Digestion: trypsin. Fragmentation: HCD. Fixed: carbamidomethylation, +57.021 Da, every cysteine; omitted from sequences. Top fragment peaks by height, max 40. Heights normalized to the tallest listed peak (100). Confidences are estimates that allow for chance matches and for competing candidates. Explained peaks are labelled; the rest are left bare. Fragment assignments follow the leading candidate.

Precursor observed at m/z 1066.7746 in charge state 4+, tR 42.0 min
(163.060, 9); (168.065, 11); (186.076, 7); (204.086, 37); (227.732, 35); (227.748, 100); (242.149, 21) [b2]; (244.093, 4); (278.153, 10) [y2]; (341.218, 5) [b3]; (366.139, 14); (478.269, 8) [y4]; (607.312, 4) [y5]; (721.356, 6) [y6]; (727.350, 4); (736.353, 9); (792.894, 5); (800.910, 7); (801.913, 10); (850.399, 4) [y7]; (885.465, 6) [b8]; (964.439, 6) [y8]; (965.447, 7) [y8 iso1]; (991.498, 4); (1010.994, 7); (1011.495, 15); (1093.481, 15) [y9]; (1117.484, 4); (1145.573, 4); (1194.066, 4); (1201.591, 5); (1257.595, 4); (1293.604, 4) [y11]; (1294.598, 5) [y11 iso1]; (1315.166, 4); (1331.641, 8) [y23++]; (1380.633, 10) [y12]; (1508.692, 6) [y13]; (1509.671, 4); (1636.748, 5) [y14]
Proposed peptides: {"LQVENSTLNSQSTSLMNQNAQLLIQQSSLENENESIMK": "good, 90%"}
PTMs: none
Monoisotopic mass: 4263.0635 Da
Precursor mass error: +1.4 ppm
Matched intensity: 30%
Backbone bonds with an ion: 15 of 37
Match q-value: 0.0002